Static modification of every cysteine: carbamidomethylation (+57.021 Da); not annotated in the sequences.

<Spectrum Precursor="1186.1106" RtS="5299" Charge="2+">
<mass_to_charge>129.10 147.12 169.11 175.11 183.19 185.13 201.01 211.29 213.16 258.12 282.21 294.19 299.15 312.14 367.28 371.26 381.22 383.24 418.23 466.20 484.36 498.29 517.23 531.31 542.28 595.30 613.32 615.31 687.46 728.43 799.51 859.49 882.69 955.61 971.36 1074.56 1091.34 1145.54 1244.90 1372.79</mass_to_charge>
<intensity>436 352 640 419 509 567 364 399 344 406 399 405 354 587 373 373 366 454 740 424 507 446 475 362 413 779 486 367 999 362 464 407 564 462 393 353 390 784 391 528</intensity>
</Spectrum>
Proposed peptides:
#1 APITTEWTVGAVANTGDGIVAAEK [99%]
Monoisotopic mass: 2370.2067 Da
Mass error: -0.0 ppm
Protein match: 3-oxosteroid 1-dehydrogenase (ksdD, A0R4S9)
Residues whose order the peaks leave open: A1-P2, T8-V9, G10-V12, N14-T15, G16-D17, G18-I19, A21-E23
Fragment matches: 147.12 (y(1)); 418.23 (y(4)); 517.23 (y(5)); 687.46 (y(7)); 859.49 (y(9)); 1074.56 (y(11)); 1145.54 (y(12)); 1372.79 (y(15)); 169.11 (b(2)); 282.21 (b(3)); 383.24 (b(4)); 484.36 (b(5)); 613.32 (b(6)); 799.51 (b(7)); 129.10 (y(1)-H2O); 466.20 (b(5)-H2O); 595.30 (b(6)-H2O)

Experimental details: Species of origin: Mycolicibacterium smegmatis. The sample: material: whole cells; medium: Middlebrook 7H9; time: mid-exponential phase (OD600 0.8); genotype: wild type. Protease for the digest: trypsin. MS instrument: Orbitrap Fusion. MS2 resolution: low (0.5 m/z tolerance).